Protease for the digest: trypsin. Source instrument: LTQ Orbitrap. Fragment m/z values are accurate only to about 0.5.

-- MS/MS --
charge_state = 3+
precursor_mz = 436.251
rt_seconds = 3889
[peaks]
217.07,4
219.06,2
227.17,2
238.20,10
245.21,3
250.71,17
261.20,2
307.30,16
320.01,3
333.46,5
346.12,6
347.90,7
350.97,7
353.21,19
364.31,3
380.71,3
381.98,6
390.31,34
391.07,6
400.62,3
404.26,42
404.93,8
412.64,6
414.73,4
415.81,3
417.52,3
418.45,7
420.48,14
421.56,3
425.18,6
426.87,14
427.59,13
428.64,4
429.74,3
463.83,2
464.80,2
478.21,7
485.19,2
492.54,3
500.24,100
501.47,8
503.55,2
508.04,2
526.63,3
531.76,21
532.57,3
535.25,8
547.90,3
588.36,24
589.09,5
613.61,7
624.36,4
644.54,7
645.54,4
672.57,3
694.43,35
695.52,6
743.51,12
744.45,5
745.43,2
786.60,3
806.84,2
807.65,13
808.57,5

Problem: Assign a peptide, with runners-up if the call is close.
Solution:
1. MLK[+6.0201]PAFIFDGR[+6.0201] (0.99)

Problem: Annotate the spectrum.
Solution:
238.20: y2
353.21: y3
500.24: y4
250.71: y4^2
307.30: y5^2
380.71: y6^2
531.76: y9^2
588.36: y10^2
245.21: b2
694.43: b6
807.65: b7
404.26: b7^2
227.17: b2-H2O
695.52: b6 iso1
808.57: b7 iso1

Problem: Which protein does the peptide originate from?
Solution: UDP-glucose 6-dehydrogenase (Ugdh, O70475), residues 432 to 442.

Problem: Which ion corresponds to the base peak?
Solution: The peak at m/z 500.24 is assigned to y4, which represents the last 4 residues (FDGR), charge 1+.

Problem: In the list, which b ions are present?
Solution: b2, b6 and b7.